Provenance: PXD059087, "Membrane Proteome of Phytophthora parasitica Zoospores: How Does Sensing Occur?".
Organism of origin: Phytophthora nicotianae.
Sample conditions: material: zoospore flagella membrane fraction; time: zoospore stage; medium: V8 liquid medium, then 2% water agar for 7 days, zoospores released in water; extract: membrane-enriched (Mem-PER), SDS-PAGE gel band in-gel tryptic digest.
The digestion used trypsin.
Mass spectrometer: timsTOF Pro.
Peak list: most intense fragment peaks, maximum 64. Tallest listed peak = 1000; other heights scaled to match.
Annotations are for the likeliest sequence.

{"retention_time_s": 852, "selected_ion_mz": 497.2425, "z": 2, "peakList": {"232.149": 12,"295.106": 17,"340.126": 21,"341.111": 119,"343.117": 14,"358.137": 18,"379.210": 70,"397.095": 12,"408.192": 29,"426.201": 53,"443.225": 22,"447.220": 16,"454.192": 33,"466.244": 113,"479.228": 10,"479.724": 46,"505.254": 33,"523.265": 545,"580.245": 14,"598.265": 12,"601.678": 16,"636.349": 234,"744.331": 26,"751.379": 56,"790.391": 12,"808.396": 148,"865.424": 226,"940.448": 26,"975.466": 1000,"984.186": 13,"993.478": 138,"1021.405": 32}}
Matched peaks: y3 379.210 | y4 466.244 | y5 523.265 | y6 636.349 | y7 751.379 | y8 808.396 | y9 865.424 | b4 358.137 | y5-H2O 505.254 | y8-H2O 790.391 | b4-H2O 340.126 | b4-NH3 341.111 | b5-NH3 454.192 | b8-H2O 744.331 | prec 993.478
Likeliest peptide: QGGDLGSFGR
Estimated probability: 0.99
Runners-up: none found
Calculated monoisotopic mass: 992.4676 Da; Intensity explained: 57%; Cleavages seen: 7 of 9; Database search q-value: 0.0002; Precursor neutral mass: 992.470 Da; Order not fixed by the main ion series: F8-R10